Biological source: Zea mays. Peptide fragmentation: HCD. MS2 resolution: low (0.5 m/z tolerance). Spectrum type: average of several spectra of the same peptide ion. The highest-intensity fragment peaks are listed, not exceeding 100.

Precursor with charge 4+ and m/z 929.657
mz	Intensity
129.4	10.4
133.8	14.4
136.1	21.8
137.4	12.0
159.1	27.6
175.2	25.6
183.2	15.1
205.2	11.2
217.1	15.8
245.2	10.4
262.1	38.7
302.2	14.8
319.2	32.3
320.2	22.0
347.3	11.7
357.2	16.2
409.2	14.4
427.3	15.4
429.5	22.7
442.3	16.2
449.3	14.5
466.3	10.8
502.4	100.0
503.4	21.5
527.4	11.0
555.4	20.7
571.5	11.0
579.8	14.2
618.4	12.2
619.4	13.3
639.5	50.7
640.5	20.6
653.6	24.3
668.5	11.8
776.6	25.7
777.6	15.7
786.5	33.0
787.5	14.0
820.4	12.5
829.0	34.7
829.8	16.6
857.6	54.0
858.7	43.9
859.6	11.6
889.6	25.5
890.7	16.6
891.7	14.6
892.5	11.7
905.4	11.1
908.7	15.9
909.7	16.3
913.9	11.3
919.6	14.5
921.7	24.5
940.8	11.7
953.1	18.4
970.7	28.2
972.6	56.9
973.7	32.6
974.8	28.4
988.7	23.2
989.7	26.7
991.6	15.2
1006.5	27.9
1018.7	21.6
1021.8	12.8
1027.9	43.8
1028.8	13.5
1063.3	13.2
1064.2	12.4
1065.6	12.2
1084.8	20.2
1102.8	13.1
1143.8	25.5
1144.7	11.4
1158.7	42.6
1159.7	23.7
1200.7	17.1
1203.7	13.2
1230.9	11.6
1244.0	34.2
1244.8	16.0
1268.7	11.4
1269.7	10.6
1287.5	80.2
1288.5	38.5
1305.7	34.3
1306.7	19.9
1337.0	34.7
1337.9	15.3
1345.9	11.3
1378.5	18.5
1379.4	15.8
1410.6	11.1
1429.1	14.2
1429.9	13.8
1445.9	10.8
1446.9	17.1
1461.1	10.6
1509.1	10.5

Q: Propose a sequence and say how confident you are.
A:
1. FNGM[+15.9949]GLC[+57.0215]TM[+15.9949]VSSLC[+57.0215]ADRDTYVFWDAFHPTER, 0.99

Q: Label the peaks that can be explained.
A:
- y4, 502.4
- y21²⁺, 1287.5
- y8, 972.6
- y7, 857.6
- y5, 639.5
- y16²⁺ or y25³⁺, 1027.9
- y9, 1158.7
- b2 or b5²⁺, 262.1
- y22²⁺, 1337.0
- y10, 1305.7
- y20²⁺, 1244.0
- y6, 786.5
- y8 13C, 973.7
- b3, 319.2
- y15²⁺, 970.7
- imm(W), 159.1
- y1, 175.2
- y18²⁺, 1143.8
- y10²⁺, 653.6
- y9 13C, 1159.7
- y7²⁺, 429.5
- imm(Y), 136.1
- y4 13C, 503.4
- y5 13C, 640.5
- y10 13C, 1306.7
- b3-NH3, 302.2
- b4-NH3 or b8²⁺, 449.3
- y6 13C, 787.5
- y23²⁺, 1410.6
- b4, 466.3
- y24²⁺, 1461.1
- b2-NH3, 245.2